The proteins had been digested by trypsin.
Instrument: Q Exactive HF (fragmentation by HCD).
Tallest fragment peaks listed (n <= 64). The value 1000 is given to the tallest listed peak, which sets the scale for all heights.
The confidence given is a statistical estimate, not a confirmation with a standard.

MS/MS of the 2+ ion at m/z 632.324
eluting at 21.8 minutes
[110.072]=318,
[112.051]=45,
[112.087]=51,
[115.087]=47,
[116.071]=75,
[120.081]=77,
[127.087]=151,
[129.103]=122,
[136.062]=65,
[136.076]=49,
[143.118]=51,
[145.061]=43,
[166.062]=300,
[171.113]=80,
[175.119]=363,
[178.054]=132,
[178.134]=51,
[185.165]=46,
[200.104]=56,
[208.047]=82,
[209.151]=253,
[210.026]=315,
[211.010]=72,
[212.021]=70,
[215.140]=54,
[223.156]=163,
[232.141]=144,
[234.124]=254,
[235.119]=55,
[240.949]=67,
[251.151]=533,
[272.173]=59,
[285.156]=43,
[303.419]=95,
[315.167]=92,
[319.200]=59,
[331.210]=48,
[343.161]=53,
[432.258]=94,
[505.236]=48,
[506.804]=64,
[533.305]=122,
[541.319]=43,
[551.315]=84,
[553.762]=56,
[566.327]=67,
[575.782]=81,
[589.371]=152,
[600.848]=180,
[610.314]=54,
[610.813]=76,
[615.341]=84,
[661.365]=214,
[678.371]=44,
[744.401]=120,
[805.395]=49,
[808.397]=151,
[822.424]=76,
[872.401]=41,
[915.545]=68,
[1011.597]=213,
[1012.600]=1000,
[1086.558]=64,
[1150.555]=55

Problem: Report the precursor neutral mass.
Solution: Subtract 1.00728 from the m/z and multiply the result by 2: 1262.633 Da.

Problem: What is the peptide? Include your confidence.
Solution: IGN(deam)GLM(ox)QTTVGR (0.90)

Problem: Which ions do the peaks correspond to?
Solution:
| m/z | ion |
|---|---|
| 175.119 | y1 |
| 661.365 | y6 |
| 808.397 | y7 |
| 232.141 | y2 |
| 533.305 | y5 |
| 744.401 | y7-CH4SO |
| 432.258 | y4 |
| 315.167 | a4 |
| 575.782 | y11++ |
| 171.113 | b2 |
| 1086.558 | y11-CH4SO |
| 1150.555 | y11 |
| 343.161 | b4 |
| 112.087 | immonium R-NH3 |
| 143.118 | a2 |
| 331.210 | y3 |

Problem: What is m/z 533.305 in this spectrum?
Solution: The signal at m/z 533.305 corresponds to y5, namely the last 5 residues (TTVGR), charge 1+.

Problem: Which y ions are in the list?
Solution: y1, y2, y3, y4, y5, y6, y7 and y11.